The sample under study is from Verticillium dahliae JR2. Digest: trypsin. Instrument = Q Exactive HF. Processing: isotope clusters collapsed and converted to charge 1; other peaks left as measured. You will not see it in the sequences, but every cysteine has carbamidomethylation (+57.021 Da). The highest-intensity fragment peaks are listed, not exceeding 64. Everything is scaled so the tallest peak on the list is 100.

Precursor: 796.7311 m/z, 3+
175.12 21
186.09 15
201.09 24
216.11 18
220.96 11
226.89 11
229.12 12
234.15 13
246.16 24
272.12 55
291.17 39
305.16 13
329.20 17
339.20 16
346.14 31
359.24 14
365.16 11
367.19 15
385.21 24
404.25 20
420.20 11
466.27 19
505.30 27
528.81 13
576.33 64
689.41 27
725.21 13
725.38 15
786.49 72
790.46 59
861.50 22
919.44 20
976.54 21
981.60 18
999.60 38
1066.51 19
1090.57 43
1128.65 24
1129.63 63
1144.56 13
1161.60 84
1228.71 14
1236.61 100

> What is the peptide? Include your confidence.
EAALVFSSCYVANDATLATLGSK (near certain, 99%)

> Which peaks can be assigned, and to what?
internal AN at 186.09 | b2 at 201.09 | y2 at 234.15 | b3 at 272.12 | y3 at 291.17 | b4-H2O at 367.19 | b4 at 385.21 | y4 at 404.25 | b5-H2O at 466.27 | y5 at 505.30 | y6 at 576.33 | y7 at 689.41 | y8 at 790.46 | y9 at 861.50 | y10 at 976.54 | y11 at 1090.57 | y12-NH3 at 1144.56 | y12 at 1161.60

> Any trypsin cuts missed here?
It has none.

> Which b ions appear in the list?
b2, b3 and b4.

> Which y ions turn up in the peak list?
y2, y3, y4, y5, y6, y7, y8, y9, y10, y11 and y12.

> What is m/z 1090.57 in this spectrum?
The m/z 1090.57 peak is y11, meaning the last 11 residues (NDATLATLGSK), charge 1+.